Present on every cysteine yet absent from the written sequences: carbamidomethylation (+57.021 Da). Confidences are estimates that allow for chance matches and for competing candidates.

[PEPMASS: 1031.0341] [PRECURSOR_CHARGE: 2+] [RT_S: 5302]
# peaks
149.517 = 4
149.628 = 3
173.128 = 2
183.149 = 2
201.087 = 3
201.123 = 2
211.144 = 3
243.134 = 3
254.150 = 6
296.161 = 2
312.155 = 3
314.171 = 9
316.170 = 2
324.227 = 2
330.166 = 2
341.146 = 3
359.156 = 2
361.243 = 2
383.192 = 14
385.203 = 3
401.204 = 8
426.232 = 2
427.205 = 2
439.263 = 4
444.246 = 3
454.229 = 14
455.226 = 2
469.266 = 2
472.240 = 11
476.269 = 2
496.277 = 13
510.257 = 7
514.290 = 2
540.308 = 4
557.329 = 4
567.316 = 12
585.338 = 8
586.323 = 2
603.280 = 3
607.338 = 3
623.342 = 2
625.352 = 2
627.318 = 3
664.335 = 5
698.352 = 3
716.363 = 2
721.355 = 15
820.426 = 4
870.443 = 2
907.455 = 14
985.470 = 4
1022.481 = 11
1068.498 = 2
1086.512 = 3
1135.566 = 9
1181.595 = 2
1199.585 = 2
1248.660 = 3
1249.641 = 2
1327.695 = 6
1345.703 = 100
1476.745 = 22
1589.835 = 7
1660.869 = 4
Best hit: ASIEALMPIIDSVGGMDTIK (99%)
PTMs: none | Elemental formula: C89H153N21O30S2 | Theoretical neutral mass: 2060.0534 Da | Precursor error: +0.1 ppm | Explained intensity: 77% | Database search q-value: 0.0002 | Source protein: Glucokinase (glcK, D8DZL8) | Organism: Segatella baroniae | Precursor neutral mass: 2060.054 Da | Order taken from the database: A1-E4, G15-M16, T18-K20
Ion assignments: 1345.70 -> y13; 1476.75 -> y14; 721.36 -> y7; 907.46 -> y9; 454.23 -> b5-H2O; 383.19 -> b4-H2O; 567.32 -> b6-H2O; 472.24 -> b5; 1022.48 -> y10; 1135.57 -> y11; 314.17 -> IEA internal; 401.20 -> b4; 1589.84 -> y15; 254.15 -> b3-H2O; 1327.70 -> y13-H2O; 664.34 -> y6; 820.43 -> y8; 1660.87 -> y16; 1248.66 -> y12; 698.35 -> b7-H2O; 243.13 -> IE internal; 312.16 -> SIE-H2O internal; 444.25 -> a5; 201.09 -> EA internal; 211.14 -> PI internal; 476.27 -> y4; 330.17 -> SIE internal; 173.13 -> SI-CO internal; 296.16 -> IEA-H2O internal; 716.36 -> b7; 361.24 -> y3; 183.15 -> PI-CO internal; 201.12 -> SI internal; 324.23 -> PII internal; 316.17 -> ALM internal; 359.16 -> DSVG internal; 625.35 -> PIIDSV internal

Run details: Species: Segatella baroniae B14. The sample: strain: B14; material: cells; medium: M2-B. The protein sample was treated with trypsin for digestion. Instrument: Q Exactive HF (fragmentation by HCD).